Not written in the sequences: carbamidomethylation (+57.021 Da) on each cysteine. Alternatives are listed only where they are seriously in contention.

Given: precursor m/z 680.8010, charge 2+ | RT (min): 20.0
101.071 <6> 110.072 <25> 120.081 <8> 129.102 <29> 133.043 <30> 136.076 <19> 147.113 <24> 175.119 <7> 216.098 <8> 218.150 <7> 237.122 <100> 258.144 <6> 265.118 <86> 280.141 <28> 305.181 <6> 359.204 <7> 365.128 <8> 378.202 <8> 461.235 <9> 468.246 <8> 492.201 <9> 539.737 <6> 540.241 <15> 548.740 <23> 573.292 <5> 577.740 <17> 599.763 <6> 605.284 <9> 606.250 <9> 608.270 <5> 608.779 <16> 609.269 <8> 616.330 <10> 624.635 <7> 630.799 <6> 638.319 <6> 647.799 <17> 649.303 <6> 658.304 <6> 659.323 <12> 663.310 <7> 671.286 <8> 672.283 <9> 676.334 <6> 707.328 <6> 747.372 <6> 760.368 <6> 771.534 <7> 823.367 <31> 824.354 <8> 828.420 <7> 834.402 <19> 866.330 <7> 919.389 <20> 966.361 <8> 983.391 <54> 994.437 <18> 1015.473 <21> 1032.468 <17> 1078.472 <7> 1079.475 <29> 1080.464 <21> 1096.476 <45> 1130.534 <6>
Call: TYLCNTM[+15.9949]GQEK
Confidence in the match: very strong
PTMs: oxidation on M7
Elemental formula: C55H89N15O21S2
Monoisotopic mass: 1359.5799 Da
Mass error: +5.6 ppm
Explained intensity: 55%
Bonds covered: 6 of 10
Order not fixed by the main ion series: T1-Y2, N5-T6, G8-E10
What each peak is: y1 = 147.113 | y4 = 461.235 | y5 = 608.270 | y7 = 823.367 | y8 = 983.391 | y8++ = 492.201 | y9 = 1096.476 | y9++ = 548.740 | b2 = 265.118 | b3 = 378.202 | y1-H2O = 129.102 | y2-H2O = 258.144 | y8-CH4SO = 919.389 | y8-NH3 = 966.361 | y9-H2O = 1078.472 | y9-H2O++ = 539.737 | a2 = 237.122 | prec-NH3++ = 672.283 | NT internal = 216.098 | imm. Q = 101.071 | imm. C(cam) = 133.043 | imm. Y = 136.076

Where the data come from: The sample comes from Homo sapiens. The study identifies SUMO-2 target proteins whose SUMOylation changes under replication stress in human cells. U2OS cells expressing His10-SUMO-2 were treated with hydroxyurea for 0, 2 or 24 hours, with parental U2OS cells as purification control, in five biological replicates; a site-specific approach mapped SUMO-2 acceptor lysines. Conditions of this sample: strain: U2OS; treatment: untreated; time: 0 h; extract: His10-SUMO-2 conjugate purification (denaturing). Digestion: trypsin. Fragmentation = HCD.